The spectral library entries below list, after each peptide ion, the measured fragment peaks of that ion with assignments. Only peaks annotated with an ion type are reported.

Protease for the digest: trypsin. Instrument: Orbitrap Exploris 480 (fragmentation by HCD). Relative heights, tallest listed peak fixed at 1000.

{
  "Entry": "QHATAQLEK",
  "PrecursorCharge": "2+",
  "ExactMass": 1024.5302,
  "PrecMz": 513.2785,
  "masses": [101.072, 102.055, 110.072, 129.103, 130.087, 147.114, 200.105, 209.106, 248.115, 249.099, 258.147, 266.127, 276.158, 301.152, 310.155, 319.155, 320.137, 337.167, 372.190, 389.240, 421.189, 440.242, 449.245, 491.237, 492.227, 499.292, 500.276, 504.270, 509.250, 517.302, 588.339, 619.299, 620.285, 637.307, 689.386, 732.379, 733.372, 742.423, 750.395, 760.425, 861.434, 897.481],
  "heights": [68, 115, 152, 283, 165, 301, 30, 29, 217, 626, 156, 95, 153, 33, 51, 69, 174, 46, 39, 152, 99, 35, 230, 59, 64, 38, 33, 1000, 116, 76, 158, 236, 254, 49, 346, 121, 106, 58, 38, 790, 71, 32],
  "ann": ["a(1)", "imm. E", "imm. H", "y(1)-H2O", "y(1)-NH3", "y(1)", "int. AQ", "int. HA", "b(2)-H2O", "b(2)-NH3", "y(2)-H2O", "b(2)", "y(2)", "int. TAQ", "b(6)-H2O++", "b(6)++", "b(3)-NH3", "b(3)", "int. ATAQ", "y(3)", "b(4)-NH3", "y(8)-H2O++", "y(8)++", "b(5)-H2O", "b(5)-NH3", "y(4)-H2O", "y(4)-NH3", "precursor-H2O++", "b(5)", "y(4)", "y(5)", "b(6)-H2O", "b(6)-NH3", "b(6)", "y(6)", "b(7)-H2O", "b(7)-NH3", "y(7)-H2O", "b(7)", "y(7)", "b(8)-H2O", "y(8)"]
}
Confidence: confident, 99%

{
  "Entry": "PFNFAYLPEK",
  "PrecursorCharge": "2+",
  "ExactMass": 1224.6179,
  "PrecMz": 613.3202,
  "masses": [120.082, 129.103, 130.087, 136.077, 147.114, 199.110, 217.135, 227.104, 234.126, 245.130, 258.147, 262.121, 276.158, 333.159, 340.188, 355.200, 359.174, 373.210, 382.179, 409.191, 468.285, 478.247, 480.228, 486.295, 496.220, 506.242, 549.285, 560.255, 577.279, 604.809, 649.360, 720.397, 723.321, 740.344, 825.437, 836.403, 853.429, 867.466, 964.484, 981.511, 1111.553, 1128.581],
  "heights": [118, 80, 61, 49, 155, 36, 781, 142, 33, 291, 42, 124, 84, 140, 17, 55, 303, 1000, 66, 22, 19, 86, 16, 188, 135, 86, 32, 35, 89, 46, 121, 230, 55, 97, 36, 46, 35, 195, 34, 448, 22, 263],
  "ann": ["imm. F", "y(1)-H2O", "y(1)-NH3", "imm. Y", "y(1)", "int. PE-CO", "a(2)", "int. PE", "int. FN-CO", "b(2)", "y(2)-H2O", "int. FN", "y(2)", "int. NFA", "int. LPE", "y(3)-H2O", "b(3)", "y(3)", "int. FAY", "int. FNF", "y(4)-H2O", "a(4)", "int. FNFA", "y(4)", "int. NFAY", "b(4)", "a(5)", "b(5)-NH3", "b(5)", "precursor-NH3++", "y(5)", "y(6)", "b(6)-NH3", "b(6)", "a(7)", "b(7)-NH3", "b(7)", "y(7)", "y(8)-NH3", "y(8)", "y(9)-NH3", "y(9)"]
}
Confidence: confident, 99%